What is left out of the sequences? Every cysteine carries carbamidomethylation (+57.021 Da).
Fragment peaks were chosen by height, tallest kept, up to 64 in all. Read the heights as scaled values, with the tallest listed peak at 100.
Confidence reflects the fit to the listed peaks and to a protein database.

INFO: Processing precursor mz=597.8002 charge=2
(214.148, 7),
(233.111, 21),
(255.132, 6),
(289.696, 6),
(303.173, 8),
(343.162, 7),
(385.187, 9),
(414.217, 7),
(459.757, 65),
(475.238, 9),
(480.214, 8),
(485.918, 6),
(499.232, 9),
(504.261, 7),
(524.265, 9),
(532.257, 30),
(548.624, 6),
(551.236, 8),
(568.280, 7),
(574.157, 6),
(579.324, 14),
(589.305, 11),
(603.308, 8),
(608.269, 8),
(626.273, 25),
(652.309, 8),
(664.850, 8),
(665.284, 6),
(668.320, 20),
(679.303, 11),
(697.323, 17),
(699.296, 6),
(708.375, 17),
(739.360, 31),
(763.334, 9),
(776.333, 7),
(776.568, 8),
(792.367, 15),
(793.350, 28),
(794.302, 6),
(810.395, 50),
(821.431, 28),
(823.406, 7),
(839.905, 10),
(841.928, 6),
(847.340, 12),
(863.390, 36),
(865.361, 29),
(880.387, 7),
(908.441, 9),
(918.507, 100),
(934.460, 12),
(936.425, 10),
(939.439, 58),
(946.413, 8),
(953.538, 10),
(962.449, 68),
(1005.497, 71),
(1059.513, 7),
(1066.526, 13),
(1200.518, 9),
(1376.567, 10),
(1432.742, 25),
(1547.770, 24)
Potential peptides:
  AAIEAAGGEAVTI and a sodium ion in place of a proton (+21.982 Da), position not fixed by the fragments [0.90]
From protein: Large ribosomal subunit protein uL15 (rplO, A5FN02) | Location: 138-150 | Neutral mass: 1193.586 Da
What each peak is:
* 668.32 = y7+
* 739.36 = y8+
* 810.40 = y9+
* 863.39 = b10+
* 934.46 = a11+
* 939.44 = y10+
* 962.45 = b11+

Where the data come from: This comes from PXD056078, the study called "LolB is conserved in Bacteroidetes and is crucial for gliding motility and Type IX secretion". Sample source (organism): Flavobacterium johnsoniae. The protein sample was treated with trypsin for digestion. Measured on timsTOF Pro.